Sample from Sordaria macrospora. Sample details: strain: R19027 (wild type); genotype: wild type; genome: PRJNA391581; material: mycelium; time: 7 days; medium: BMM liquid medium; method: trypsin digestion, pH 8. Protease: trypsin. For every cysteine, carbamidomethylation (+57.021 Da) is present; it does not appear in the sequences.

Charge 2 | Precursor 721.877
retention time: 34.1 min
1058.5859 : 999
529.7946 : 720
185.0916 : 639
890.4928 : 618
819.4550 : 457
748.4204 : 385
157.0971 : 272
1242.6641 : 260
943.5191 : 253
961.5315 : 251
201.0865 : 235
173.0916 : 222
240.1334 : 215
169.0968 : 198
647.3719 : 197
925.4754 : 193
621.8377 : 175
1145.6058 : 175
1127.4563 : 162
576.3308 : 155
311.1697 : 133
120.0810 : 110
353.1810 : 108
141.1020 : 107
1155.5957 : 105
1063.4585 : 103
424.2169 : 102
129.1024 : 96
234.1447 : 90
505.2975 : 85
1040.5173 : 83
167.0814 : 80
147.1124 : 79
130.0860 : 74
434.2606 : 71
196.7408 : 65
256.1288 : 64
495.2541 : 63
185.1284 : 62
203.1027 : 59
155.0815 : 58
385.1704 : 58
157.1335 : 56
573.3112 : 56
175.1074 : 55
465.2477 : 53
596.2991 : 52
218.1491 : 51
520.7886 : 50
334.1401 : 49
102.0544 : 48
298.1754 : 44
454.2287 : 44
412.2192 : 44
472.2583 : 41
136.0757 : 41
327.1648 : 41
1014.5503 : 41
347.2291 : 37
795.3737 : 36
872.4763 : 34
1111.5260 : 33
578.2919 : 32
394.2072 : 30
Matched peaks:
147.1124,y1
234.1447,y2
347.2291,y3
434.2606,y4
505.2975,y5
576.3308,y6
647.3719,y7
748.4204,y8
819.4550,y9
890.4928,y10
961.5315,y11
1058.5859,y12
529.7946,y12²⁺
1145.6058,y13
573.3112,y13²⁺
1242.6641,y14
621.8377,y14²⁺
201.0865,b2
385.1704,b4
129.1024,y1-H2O
130.0860,y1-NH3
872.4763,y10-H2O
943.5191,y11-H2O
472.2583,y11-H2O²⁺
520.7886,y12-H2O²⁺
173.0916,a2
141.1020,internal-PA-CO
157.0971,internal-PS-CO
167.0814,internal-PS-H2O
169.0968,internal-PA
185.0916,internal-PS
240.1334,internal-PAA
256.1288,internal-SPA
311.1697,internal-PAAA
327.1648,internal-SPAA
353.1810,internal-PSPA
412.2192,internal-PAAAT
424.2169,internal-PSPAA
495.2541,internal-PSPAAA
102.0544,imm E
First choice: AEPSPAAATAAASLSK
Posterior probability: 0.99
Matched intensity: 83%; Cleavages seen: 14 of 15; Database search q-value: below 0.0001; Neutral mass: 1441.739 Da; Order not shown by the fragments: A1-E2